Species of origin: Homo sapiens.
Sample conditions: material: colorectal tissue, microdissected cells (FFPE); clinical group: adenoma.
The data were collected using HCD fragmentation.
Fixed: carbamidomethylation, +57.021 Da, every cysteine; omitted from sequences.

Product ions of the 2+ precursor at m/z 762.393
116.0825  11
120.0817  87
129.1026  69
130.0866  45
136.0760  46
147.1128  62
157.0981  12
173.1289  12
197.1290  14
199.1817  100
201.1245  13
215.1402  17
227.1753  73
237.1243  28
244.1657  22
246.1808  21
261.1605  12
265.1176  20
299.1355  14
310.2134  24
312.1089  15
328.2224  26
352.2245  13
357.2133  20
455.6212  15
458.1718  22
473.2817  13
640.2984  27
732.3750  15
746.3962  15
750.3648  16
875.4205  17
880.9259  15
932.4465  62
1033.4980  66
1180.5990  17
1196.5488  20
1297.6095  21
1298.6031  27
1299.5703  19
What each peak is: 147.11 -> y1 +K, 246.18 -> y2 +V, 875.42 -> y7, 932.45 -> y8 +G, 1033.50 -> y9 +T, 1196.55 -> y10 +Y, 1297.61 -> y11 +T, 227.18 -> b2 +LL, 328.22 -> b3 +T, 129.10 -> y1-H2O, 130.09 -> y1-NH3, 357.21 -> y3-H2O, 640.30 -> y11-H2O^2+, 310.21 -> b3-H2O, 473.28 -> b4-H2O, 199.18 -> a2, 197.13 -> LT-H2O internal, 215.14 -> LT internal, 237.12 -> TY-CO internal, 265.12 -> TY internal, 136.08 -> imm Y, 1298.60 -> y11 M+1
First choice: LLTYTGEGQWEVK, probability 99%
Calculated monoisotopic mass: 1522.7668 Da | Bonds covered: 7 of 12 | Protein: Protein SEC13 homolog (SEC13, P55735) | Protein positions: 131-143 | Organism: Homo sapiens | Measured neutral mass: 1522.771 Da